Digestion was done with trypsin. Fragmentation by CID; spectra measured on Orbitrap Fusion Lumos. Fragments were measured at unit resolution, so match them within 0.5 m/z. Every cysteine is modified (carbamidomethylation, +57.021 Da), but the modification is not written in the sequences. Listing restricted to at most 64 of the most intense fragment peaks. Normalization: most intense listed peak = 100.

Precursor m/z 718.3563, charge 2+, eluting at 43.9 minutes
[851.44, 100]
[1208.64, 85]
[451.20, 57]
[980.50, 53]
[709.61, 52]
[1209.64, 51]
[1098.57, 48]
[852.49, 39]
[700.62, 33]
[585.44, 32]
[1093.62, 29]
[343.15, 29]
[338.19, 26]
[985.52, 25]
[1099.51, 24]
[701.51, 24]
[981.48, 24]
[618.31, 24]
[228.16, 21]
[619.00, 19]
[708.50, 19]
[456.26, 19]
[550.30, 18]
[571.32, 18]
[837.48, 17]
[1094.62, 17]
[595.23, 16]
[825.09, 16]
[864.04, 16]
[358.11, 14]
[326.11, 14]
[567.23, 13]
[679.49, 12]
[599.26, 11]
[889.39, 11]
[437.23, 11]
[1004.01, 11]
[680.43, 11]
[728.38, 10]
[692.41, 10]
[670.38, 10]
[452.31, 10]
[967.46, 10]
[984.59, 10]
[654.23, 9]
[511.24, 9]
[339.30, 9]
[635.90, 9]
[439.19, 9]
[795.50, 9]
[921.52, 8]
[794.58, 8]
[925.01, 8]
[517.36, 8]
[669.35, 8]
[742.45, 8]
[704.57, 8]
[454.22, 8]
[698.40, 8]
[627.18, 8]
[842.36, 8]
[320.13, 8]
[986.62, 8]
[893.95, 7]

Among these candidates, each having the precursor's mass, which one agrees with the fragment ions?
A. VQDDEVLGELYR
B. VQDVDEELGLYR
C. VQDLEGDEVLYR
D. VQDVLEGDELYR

The answer is C, VQDLEGDEVLYR. b and y ion matches: 8 for A, 8 for B, 15 for C and 8 for D.

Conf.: firm
Peak assignments:
ion	m/z
b2	228.16
y2-H2O	320.13
b3-NH3	326.11
y2	338.19
b3	343.15
b4-NH3	439.19
y3	451.20
y3 isotope	452.31
b4	456.26
y4	550.30
b5-H2O	567.23
b5	585.44
y5	679.49
prec-H2O 2+	709.61
y7	851.44
y7 isotope	852.49
b9-H2O	967.46
y8	980.50
y8 isotope	981.48
b9	985.52
b9 isotope	986.62
y9	1093.62
y9 isotope	1094.62
b10	1098.57
b10 isotope	1099.51
y10	1208.64
y10 isotope	1209.64